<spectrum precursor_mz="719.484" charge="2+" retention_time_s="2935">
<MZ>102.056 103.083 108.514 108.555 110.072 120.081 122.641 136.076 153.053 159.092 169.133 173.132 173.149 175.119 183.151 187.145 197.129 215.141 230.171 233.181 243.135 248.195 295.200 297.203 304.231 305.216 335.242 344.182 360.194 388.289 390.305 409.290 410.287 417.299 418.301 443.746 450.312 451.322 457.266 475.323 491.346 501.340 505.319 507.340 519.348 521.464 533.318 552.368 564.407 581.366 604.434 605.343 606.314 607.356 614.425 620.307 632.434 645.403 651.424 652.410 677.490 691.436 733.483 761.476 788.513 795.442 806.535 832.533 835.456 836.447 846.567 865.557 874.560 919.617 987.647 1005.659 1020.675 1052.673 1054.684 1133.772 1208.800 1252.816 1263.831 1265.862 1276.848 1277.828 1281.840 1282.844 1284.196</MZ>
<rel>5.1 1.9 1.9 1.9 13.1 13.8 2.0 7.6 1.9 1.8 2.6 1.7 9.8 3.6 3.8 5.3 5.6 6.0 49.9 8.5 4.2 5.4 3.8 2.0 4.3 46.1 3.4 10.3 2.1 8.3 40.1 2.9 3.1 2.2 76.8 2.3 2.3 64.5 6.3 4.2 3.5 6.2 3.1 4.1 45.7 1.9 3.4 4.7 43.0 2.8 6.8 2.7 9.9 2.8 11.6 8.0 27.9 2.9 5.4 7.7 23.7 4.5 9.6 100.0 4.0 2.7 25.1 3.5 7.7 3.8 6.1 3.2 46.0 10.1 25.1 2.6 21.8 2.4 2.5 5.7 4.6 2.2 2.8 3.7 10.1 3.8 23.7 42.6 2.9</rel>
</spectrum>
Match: [TMTpro]-ITIEILK[TMTpro] (low, 50%); alternatively [TMTpro]-ITLELLK[TMTpro] (low, 50%)
Fragment matches (best match): 102.06: immonium E; 187.15: int(TI-CO); 197.13: int(TI-H2O); 215.14: int(TI); 243.14: int(IE); 305.22: cleaved tag; 344.18: int(TIE); 390.31: a1; 418.30: b1; 451.32: y1; 457.27: int(TIEI); 501.34: b2-H2O; 519.35: b2; 564.41: y2; 604.43: a3; 614.43: b3-H2O; 632.43: b3; 677.49: y3; 733.48: a4; 761.48: b4; 806.54: y4; 846.57: a5; 874.56: b5; 919.62: y5; 987.65: b6; 1020.68: y6

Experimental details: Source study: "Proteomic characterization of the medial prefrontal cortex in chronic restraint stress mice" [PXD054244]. This sample is of Mus musculus origin. Experimental condition: material: medial prefrontal cortex. Proteins were digested with trypsin. Recorded on Orbitrap Fusion Lumos.